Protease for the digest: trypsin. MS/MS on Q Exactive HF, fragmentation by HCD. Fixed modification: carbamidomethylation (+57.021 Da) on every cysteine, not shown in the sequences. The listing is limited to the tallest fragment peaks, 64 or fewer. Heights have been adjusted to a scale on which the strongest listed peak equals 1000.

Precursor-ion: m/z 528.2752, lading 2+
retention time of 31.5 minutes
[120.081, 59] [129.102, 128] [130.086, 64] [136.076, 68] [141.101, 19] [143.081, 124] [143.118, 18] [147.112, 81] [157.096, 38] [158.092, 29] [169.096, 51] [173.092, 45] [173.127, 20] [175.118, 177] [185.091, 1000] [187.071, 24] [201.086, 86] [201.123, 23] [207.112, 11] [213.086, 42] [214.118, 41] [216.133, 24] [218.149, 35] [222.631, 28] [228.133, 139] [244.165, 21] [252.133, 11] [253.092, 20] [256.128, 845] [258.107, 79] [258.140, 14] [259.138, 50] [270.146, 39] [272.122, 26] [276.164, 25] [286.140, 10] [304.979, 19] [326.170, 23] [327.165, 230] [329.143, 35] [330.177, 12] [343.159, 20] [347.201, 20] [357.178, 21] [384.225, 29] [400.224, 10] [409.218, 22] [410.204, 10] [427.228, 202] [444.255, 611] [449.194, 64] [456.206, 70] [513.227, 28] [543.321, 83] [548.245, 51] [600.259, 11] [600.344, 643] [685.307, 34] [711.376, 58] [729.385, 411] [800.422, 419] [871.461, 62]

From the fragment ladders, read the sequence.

At charge 2+, a precursor m/z of 528.2752 gives a neutral mass of 1054.536 Da.

y series, C-terminal end first, starting from the mass of water plus a proton (19.018):
y1 175.118: +156.100 = R
y2 276.164: +101.046 = T
y3 347.201: +71.037 = A
y4 444.255: +97.054 = P
y5 543.321: +99.066 = V
y6 600.344: +57.023 = G
y7 729.385: +129.041 = E
y8 800.422: +71.037 = A
y9 871.461: +71.039 = A
Last y ion to whole peptide (MH+): 184.08 = possibly P + S (order not shown)

b series read N-terminus first; origin at a proton (1.007):
b2 185.091: +184.084 = possibly P + S (order not shown)
b3 256.128: +71.037 = A
b4 327.165: +71.037 = A
b5 456.206: +129.041 = E
b6 513.227: +57.021 = G

What the steps support is [184.084]AAEGVPATR; they leave the rest open.

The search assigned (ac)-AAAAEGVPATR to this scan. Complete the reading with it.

184.084 = (ac)-AA (calculated 184.085)
Its calculated mass is 1054.541 Da, and the precursor gives 1054.536.

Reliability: firm, 99%
Explained peaks: 175.118 = y1; 276.164 = y2; 347.201 = y3; 444.255 = y4; 543.321 = y5; 600.344 = y6; 729.385 = y7; 800.422 = y8; 871.461 = y9; 185.091 = b2; 256.128 = b3; 327.165 = b4; 456.206 = b5; 513.227 = b6; 158.092 = y1-NH3; 259.138 = y2-NH3; 330.177 = y3-NH3; 427.228 = y4-NH3; 711.376 = y7-H2O; 157.096 = a2; 228.133 = a3; 141.101 = PA-CO internal; 143.081 = AA internal; 169.096 = PA internal; 173.092 = AT internal; 187.071 = EG internal; 201.086 = AE internal; 214.118 = AAA internal; 252.133 = PAT-H2O internal; 258.107 = AEG internal; 270.146 = PAT internal; 272.122 = AAE internal; 286.140 = EGV internal; 329.143 = AAEG internal; 343.159 = AAAE internal; 357.178 = AEGV internal